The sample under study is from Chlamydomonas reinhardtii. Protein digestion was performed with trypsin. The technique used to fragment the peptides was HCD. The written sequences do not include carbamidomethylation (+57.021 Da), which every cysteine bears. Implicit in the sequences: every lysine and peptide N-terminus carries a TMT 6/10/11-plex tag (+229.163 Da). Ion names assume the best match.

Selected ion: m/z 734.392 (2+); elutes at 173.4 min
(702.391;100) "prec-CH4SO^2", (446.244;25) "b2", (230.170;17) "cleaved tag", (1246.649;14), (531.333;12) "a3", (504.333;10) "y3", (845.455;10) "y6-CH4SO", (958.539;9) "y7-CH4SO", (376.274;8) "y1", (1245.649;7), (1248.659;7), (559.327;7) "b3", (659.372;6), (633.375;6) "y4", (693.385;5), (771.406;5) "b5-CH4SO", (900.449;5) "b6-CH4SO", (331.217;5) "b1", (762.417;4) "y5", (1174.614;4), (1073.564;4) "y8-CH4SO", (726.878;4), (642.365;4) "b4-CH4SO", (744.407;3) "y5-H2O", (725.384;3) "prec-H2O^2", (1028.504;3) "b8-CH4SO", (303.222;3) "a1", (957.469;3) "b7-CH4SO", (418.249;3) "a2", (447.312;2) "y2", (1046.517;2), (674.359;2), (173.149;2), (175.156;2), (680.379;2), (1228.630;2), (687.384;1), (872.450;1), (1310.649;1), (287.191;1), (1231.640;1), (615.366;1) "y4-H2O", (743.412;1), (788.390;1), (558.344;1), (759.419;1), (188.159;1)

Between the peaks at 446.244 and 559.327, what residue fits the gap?
gap=113.083; residue=leucine or isoleucine (L/I); residue mass=113.084

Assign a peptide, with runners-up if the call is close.
TDIM(+15.99)EEGAK (99%)

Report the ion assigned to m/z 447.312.
The peak at m/z 447.312 is assigned to y2, which represents the last 2 residues (AK), charge 1+.

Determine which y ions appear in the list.
y1, y2, y3, y4 and y5.

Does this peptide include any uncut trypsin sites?
None were missed.